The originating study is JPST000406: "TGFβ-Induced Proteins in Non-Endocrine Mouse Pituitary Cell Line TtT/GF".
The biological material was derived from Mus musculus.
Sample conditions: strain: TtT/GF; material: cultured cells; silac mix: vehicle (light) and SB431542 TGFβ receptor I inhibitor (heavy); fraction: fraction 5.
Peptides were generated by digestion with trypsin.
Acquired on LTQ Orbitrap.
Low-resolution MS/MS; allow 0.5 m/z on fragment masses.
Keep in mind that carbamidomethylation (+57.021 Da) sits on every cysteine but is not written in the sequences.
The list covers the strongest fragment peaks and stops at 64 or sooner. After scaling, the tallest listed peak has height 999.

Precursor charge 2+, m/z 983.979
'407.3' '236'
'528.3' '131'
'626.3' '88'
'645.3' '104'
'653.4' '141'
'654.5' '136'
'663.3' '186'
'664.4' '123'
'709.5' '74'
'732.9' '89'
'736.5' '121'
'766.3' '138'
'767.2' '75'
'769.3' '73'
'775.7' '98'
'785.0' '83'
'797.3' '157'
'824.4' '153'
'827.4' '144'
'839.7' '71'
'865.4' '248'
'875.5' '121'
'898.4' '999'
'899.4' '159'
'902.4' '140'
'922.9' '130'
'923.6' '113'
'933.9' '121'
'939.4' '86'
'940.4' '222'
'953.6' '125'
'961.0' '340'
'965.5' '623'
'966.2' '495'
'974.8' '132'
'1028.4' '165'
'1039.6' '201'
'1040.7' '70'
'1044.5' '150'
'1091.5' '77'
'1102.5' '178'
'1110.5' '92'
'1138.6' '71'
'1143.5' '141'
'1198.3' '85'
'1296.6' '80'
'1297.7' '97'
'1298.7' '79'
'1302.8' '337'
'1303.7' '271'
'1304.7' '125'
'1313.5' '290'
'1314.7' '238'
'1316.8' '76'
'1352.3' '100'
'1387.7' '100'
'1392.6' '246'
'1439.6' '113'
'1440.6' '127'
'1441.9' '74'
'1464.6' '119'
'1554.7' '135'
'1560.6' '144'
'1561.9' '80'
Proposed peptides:
  YIANLGHGLYPDMDPER[Label:13C(6)]	0.85
Modified residues: a heavy SILAC label on R17
Calculated mass: 1965.9350 Da
Intensity explained: 19%
Backbone bonds with an ion: 7 of 16
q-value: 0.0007
Protein: Uroporphyrinogen decarboxylase (Urod, P70697)
Location: 333-349
Species: Mus musculus
Observed mass: 1965.943 Da
Stretches of unproven order: I2-L5, G6-H7, G8-L9, P11-D12, M13-D14, P15-R17
Assigned peaks:
407.3,y3
653.4,y5
865.4,y7
1028.4,y8
1392.6,y12
902.4,y16++
769.3,b7
939.4,b9
1102.5,b10
1560.6,b14
1296.6,b12-H2O
1297.7,b12-NH3
974.8,prec-H2O++
1298.7,b12-NH3 iso1